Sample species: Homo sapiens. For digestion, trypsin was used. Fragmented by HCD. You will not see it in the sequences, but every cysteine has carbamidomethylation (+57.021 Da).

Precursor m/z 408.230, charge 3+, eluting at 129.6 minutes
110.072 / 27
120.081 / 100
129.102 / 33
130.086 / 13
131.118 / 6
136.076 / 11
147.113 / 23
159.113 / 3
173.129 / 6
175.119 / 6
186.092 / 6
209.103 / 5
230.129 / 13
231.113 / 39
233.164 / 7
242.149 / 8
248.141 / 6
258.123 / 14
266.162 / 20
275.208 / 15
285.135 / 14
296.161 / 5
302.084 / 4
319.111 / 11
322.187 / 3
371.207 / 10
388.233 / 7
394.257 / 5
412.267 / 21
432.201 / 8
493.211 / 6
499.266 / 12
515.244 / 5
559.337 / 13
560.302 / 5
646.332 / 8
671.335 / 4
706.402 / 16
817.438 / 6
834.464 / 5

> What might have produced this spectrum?
QFLQFFHKK
Assignment confidence: very strong, 99%

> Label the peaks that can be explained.
110.07 imm(H)
120.08 imm(F)
129.10 y1-H2O
130.09 y1-NH3
147.11 y1
242.15 internal-LQ
248.14 a2
258.12 b2-H2O
266.16 internal-HK
275.21 y2
285.14 internal-FH
371.21 b3-H2O
394.26 y3-H2O
412.27 y3
432.20 internal-FFH
499.27 b4-H2O
559.34 y4
560.30 internal-FFHK
646.33 b5-H2O
706.40 y5
817.44 y6-NH3
834.46 y6